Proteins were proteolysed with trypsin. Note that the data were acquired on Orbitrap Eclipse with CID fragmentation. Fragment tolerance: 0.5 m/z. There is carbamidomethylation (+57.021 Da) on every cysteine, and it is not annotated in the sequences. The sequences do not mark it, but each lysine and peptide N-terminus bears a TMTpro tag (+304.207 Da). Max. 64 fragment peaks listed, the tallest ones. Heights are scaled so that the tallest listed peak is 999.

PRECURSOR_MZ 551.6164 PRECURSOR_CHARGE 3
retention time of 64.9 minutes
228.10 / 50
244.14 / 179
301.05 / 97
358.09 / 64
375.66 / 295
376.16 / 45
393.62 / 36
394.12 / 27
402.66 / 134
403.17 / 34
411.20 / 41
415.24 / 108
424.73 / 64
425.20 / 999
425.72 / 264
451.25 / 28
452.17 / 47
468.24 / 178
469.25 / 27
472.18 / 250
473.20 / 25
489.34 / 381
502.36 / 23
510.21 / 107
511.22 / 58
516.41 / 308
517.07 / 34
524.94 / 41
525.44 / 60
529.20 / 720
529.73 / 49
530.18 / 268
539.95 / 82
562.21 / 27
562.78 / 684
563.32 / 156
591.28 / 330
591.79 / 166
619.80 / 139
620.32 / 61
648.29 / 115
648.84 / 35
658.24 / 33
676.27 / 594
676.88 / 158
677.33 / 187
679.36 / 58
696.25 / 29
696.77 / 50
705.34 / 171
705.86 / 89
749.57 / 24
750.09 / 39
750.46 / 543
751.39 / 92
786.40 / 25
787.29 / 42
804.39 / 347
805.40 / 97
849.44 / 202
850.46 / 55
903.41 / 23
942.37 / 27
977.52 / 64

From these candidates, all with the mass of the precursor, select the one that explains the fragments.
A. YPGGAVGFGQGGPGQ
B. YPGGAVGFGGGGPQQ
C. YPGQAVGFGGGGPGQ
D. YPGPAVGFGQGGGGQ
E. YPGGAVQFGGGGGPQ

Answer: E

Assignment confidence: 0.99
Labelled peaks:
- 244.14: y2
- 301.05: y3
- 358.09: y4
- 415.24: y5
- 425.20: b6++
- 468.24: b1
- 469.25: b1 iso1
- 472.18: y6
- 473.20: y6 iso1
- 489.34: b7++
- 529.20: y7
- 562.78: b8++
- 591.28: b9++
- 619.80: b10++
- 648.29: b11++
- 676.27: y8
- 676.88: b12++
- 679.36: b4
- 705.34: b13++
- 750.46: b5
- 751.39: b5 iso1
- 787.29: y9-NH3
- 804.39: y9
- 805.40: y9 iso1
- 849.44: b6
- 850.46: b6 iso1
- 903.41: y10
- 977.52: b7